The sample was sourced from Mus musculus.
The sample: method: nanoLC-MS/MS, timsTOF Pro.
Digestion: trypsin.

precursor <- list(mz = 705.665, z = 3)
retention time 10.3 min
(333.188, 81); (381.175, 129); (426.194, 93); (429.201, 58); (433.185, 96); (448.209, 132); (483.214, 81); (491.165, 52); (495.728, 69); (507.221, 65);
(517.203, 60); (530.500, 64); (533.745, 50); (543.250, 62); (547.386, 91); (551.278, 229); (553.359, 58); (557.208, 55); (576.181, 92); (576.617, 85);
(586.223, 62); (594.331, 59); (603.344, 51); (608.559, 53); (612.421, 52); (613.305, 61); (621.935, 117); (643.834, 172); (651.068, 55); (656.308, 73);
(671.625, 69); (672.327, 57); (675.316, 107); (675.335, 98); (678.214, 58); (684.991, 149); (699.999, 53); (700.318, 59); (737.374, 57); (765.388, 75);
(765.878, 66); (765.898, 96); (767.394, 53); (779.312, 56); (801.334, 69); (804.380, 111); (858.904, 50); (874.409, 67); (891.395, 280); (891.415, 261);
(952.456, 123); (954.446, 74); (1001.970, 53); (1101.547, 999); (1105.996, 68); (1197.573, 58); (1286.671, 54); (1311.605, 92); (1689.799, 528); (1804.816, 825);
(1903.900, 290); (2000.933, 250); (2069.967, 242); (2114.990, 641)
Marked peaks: {"333.188": "y3", "426.194": "b4", "448.209": "y4", "551.278": "y10^2+", "586.223": "b5", "643.834": "y12^2+", "656.308": "b12^2+", "675.335": "y6", "699.999": "precursor-17^3+", "765.388": "y14^2+", "804.380": "y7", "891.415": "y8", "952.456": "y17^2+", "1101.547": "y10", "1286.671": "y12", "1311.605": "b12", "1689.799": "y15", "1804.816": "y16", "1903.900": "y17", "2000.933": "y18", "2114.990": "precursor"}
ID: (+57.02)-GPVDC(+57.02)GWGKPISENLDSAR
How sure: 0.85
Other possibilities: another sequence or form (0.15)
PTMs: carbamidomethylation on the N-terminus and carbamidomethylation on C5
Elemental formula: C89H139N27O31S
Explained intensity: 61%
Bonds covered: 12 of 18
Source protein: Sperm acrosome membrane-associated protein 1 (Spaca1, Q9DA48)
Position in protein: 127-145
Taxon: Mus musculus
Measured neutral mass: 2113.973 Da
Residues the ladder does not order: G6-W7, G8-K9, P10-I11, N14-L15, S17-R19